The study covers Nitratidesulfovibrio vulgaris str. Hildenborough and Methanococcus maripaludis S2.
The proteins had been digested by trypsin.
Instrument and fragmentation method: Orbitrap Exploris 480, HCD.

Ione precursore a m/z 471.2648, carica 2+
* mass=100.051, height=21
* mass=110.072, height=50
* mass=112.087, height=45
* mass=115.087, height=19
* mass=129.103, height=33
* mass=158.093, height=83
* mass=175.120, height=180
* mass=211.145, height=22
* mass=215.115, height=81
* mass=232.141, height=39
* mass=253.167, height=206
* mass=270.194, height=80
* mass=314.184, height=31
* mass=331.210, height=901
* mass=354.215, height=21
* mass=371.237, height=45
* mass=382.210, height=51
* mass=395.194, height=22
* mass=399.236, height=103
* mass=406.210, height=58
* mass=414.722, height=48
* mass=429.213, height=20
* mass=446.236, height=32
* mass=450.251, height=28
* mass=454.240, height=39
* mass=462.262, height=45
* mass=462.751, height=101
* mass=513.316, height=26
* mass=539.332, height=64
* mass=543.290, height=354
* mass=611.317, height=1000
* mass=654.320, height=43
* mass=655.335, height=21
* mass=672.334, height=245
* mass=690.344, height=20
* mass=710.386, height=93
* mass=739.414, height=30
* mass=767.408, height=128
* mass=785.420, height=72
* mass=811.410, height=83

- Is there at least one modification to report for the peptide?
  No, none to report.

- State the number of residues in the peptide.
  The peptide has 8 residues.

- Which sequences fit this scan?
  LREPDVGR
ID confidence: very high, 99%

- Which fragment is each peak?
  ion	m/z
b5	611.317
y3	331.210
y5	543.290
y6	672.334
b2-NH3	253.167
y1	175.120
b7	767.408
b3	399.236
prec-NH3^2	462.751
b6	710.386
y7-NH3	811.410
y1-NH3	158.093
y2-NH3	215.115
b2	270.194
y7-NH3^2	406.210
b3-NH3	382.210
y7^2	414.722
prec-H2O^2	462.262
a3	371.237
imm(R-NH3)	112.087
y6-H2O	654.320
y2	232.141
y4	446.236
y3-NH3	314.184
a7	739.414
y4-NH3	429.213

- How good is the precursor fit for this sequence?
  Referenced to the computed m/z of 471.2618, the error is +6.4 ppm.

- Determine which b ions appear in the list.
  b2, b3, b5, b6 and b7.

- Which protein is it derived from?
  Pyruvate kinase (pyk, Q728T8, Nitratidesulfovibrio vulgaris), residues 343 to 350.